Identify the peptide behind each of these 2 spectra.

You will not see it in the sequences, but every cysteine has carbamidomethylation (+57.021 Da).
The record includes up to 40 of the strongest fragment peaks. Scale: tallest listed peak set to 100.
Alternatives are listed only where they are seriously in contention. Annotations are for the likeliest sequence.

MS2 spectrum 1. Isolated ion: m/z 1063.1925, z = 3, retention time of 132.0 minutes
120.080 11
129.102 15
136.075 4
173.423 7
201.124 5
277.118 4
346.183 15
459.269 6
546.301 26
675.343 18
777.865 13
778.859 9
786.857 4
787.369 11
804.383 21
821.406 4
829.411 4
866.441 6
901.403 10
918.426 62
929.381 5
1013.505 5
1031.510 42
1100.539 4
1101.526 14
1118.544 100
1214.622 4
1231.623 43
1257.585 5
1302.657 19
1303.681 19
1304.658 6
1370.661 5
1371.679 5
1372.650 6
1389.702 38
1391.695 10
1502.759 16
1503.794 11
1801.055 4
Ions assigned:
120.080,immonium F
136.075,immonium Y
201.124,internal SL
277.118,internal EF
346.183,y3
459.269,y4
546.301,y5
675.343,y6
777.865,b14-H2O++
786.857,b14++
787.369,y7-NH3
804.383,y7
866.441,b8
901.403,y8-NH3
918.426,y8
1013.505,b9
1031.510,y9
1100.539,y10-H2O
1101.526,y10-NH3
1118.544,y10
1214.622,y11-NH3
1231.623,y11
1257.585,b11
1302.657,y12
1370.661,b12
1371.679,y25++
1372.650,y13-NH3
1389.702,y13
1502.759,y14
Peptide: LKGFGYAEFEDLDSLLSALSLNEESLGNR, probability 90%
Chemical formula: C141H219N35O49
Precursor mass error: -5.1 ppm
Neutral mass: 3186.556 Da

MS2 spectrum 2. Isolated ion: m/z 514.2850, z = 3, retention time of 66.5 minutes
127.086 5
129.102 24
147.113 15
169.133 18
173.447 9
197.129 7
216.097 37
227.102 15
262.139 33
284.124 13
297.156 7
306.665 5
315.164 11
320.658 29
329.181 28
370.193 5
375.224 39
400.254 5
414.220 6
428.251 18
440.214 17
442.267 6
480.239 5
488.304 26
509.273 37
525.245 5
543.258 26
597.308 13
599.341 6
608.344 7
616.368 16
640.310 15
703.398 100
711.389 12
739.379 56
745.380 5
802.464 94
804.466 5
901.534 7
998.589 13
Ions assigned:
129.102,y1-H2O
147.113,y1
169.133,internal PV-CO
197.129,internal PV
216.097,internal SQ
227.102,internal PE
262.139,y2
284.124,internal GPE
297.156,internal VSQ-H2O
315.164,internal VSQ
320.658,b6++
329.181,internal SQI
370.193,b7++
375.224,y3
414.220,b4
428.251,internal VSQI
442.267,y8-H2O++
488.304,y4
525.245,b5-H2O
543.258,b5
599.341,y5-NH3
616.368,y5
640.310,b6
703.398,y6
711.389,a7
739.379,b7
802.464,y7
901.534,y8
998.589,y9
Peptide: MKGPEPVVSQIIDK, probability 99%
Chemical formula: C68H117N17O21S
Precursor mass error: +0.1 ppm
Neutral mass: 1539.833 Da

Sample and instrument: In terms of species, the sample is from Homo sapiens. The study asks how Sestrin2 activates AKT in liver cells and whether it acts through GATOR2 and mTORC2. HepG2 cells were transduced with adenovirus expressing GFP (control) or Flag-Sestrin2, and Flag immunoprecipitates were analysed by LC-MS/MS to identify Sestrin2 interaction partners. Conditions of this sample: strain: HepG2; material: cell lysate; extract: anti-Flag pull-down; time: 24 h after adenovirus. The proteins had been digested by trypsin. Instrument used: Orbitrap Fusion. Fragmentation used: HCD.